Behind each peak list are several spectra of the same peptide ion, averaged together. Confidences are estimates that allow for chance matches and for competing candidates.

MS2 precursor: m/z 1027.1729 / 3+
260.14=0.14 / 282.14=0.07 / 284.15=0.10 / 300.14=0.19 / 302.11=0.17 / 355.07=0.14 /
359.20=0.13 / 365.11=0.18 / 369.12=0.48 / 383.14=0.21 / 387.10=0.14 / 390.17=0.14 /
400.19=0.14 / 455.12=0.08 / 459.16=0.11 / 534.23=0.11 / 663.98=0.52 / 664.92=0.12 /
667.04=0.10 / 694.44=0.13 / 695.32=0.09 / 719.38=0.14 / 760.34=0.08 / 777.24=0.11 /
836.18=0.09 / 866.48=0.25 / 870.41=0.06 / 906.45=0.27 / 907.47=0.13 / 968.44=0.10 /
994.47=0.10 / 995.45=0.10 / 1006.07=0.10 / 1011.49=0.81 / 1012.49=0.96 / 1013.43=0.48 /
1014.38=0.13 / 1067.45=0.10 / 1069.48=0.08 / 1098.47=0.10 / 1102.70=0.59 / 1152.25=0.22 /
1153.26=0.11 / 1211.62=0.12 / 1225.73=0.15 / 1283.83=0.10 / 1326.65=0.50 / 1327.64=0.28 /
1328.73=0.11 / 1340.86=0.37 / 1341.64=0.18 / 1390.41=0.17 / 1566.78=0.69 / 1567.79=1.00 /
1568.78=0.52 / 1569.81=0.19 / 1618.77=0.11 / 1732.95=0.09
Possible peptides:
#1 SNVVDDM[Oxidation]VSSNAILYEPGEHPDHVVVIK (probable)
Theoretical neutral mass: 3078.4968 Da; Matched intensity: 36%; Source protein: Inositol-3-phosphate synthase (Q9FPK7); Location: 360-387; Protein's organism: Zea mays; Residues the ladder does not order: S1-V3, S9-I13, Y15-E16, P17-H20, P21-D22, H23-V25, I27-K28
Labelled peaks:
y_2	260.14
y_3	359.20
y_6	694.44
y_8	906.45
y_12	1326.65
y_12++	663.98
y_14	1618.77
y_15++	866.48
y_20++	1102.70
y_21++	1152.25
y_22++	1225.73
y_24++	1340.86
y_25++	1390.41
b_4	400.19
b_7	777.24
y_11-H2O	1211.62
b_3-NH3	284.15
b_4-NH3	383.14
b_7-NH3	760.34
y_8 isotope	907.47
y_12 isotope	1327.64

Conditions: The biological material was derived from Zea mays. Fragmentation technique: HCD. The fragment scans are low resolution (about ±0.5 m/z).